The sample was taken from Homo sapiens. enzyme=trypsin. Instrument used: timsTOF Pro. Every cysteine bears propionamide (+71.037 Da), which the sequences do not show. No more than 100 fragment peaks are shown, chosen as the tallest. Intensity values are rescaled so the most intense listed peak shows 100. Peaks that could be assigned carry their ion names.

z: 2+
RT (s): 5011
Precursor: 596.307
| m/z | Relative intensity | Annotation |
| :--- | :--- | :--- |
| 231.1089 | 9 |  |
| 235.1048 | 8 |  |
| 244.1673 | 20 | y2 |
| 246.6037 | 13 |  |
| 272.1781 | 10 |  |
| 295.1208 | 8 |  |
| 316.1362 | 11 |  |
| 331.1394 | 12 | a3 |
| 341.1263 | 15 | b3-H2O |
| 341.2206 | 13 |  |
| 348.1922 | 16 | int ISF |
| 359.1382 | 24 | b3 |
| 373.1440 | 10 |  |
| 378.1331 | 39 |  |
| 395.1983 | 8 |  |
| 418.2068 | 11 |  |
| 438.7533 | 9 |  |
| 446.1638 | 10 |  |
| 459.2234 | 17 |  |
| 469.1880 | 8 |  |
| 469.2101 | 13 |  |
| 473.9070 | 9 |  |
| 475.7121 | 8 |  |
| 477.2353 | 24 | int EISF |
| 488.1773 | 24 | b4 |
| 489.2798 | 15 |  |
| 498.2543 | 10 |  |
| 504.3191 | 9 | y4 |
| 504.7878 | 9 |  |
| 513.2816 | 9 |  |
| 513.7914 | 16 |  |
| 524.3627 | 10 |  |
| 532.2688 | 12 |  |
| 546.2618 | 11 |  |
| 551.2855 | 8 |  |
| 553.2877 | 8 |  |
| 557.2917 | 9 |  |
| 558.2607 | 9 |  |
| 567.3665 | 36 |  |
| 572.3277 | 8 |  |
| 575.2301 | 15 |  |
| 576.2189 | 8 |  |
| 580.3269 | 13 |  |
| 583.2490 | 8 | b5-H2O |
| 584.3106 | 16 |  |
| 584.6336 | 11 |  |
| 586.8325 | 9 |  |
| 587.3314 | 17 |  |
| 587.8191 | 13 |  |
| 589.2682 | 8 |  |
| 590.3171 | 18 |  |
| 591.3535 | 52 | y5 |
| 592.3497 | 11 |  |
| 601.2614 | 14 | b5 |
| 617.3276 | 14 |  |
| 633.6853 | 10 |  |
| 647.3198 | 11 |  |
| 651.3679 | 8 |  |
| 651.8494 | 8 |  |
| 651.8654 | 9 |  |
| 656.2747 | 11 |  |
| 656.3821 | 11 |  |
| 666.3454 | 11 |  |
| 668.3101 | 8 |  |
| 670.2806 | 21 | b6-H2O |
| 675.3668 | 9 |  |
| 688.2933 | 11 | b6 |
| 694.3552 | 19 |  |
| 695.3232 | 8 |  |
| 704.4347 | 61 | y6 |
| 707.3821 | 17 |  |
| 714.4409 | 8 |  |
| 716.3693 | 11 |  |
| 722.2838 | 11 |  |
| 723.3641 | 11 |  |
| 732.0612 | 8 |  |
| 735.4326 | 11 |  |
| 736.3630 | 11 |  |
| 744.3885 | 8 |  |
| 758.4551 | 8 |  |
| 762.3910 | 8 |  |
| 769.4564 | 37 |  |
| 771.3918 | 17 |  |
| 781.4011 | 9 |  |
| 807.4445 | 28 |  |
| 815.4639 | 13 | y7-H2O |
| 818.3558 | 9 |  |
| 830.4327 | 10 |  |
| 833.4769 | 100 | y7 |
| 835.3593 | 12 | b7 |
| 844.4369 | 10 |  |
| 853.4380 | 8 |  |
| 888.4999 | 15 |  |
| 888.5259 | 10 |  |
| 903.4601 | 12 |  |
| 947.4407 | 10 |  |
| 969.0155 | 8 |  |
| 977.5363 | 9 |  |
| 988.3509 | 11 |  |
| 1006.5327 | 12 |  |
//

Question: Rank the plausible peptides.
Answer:
- DGWEISFIPK - secure

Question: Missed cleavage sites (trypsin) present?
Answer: No site was missed.

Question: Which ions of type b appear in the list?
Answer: b3, b4, b5, b6 and b7.

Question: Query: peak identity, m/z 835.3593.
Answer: Peak m/z 835.3593 -> b7: the first 7 residues (DGWEISF), charge 1+.